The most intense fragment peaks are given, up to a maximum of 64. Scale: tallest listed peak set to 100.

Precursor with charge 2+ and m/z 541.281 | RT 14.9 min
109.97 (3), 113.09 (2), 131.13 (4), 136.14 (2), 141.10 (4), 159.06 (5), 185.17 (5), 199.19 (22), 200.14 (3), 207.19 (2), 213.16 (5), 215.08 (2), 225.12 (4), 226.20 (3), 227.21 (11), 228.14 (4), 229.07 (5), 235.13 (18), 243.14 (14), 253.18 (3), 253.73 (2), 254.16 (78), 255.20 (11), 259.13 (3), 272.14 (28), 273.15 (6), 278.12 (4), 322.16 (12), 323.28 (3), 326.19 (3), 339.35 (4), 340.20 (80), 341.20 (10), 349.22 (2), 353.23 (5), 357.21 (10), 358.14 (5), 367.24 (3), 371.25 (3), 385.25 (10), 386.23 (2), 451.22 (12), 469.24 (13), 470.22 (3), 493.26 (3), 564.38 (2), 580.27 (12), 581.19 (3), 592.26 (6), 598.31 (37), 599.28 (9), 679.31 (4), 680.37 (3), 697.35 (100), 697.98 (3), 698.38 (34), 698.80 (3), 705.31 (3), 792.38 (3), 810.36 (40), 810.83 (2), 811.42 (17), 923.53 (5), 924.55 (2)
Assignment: GTLIVEEPHS - confident, 99%
PTMs: none; Formula: C47H76N12O17; Share of listed intensity explained: 69%; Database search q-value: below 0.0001; Organism: Nitrosopumilus maritimus; Measured neutral mass: 1080.547 Da; Order taken from the database: G1-T2, H9-S10
Assignments: {"a2": 131.13, "b2-H2O": 141.10, "b2": 159.06, "y2-H2O": 225.12, "y2": 243.14, "b3-H2O": 254.16, "b3": 272.14, "y3-H2O": 322.16, "y3": 340.20, "y6²⁺": 349.22, "a4": 357.21, "b4-H2O": 367.24, "b4": 385.25, "b4+i": 386.23, "y4-H2O": 451.22, "y4": 469.24, "y4+i": 470.22, "y5-H2O": 580.27, "y5-H2O+i": 581.19, "y5": 598.31, "y5+i": 599.28, "y6-H2O": 679.31, "y6": 697.35, "y7-H2O": 792.38, "y7": 810.36, "y8": 923.53, "y8+i": 924.55}

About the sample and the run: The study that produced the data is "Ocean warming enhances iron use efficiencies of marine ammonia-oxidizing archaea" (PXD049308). The sample was taken from Nitrosopumilus maritimus SCM1. Proteins were subjected to digestion with trypsin. Mass spectrometer used: Orbitrap Fusion. Fragment m/z values are accurate only to about 0.5.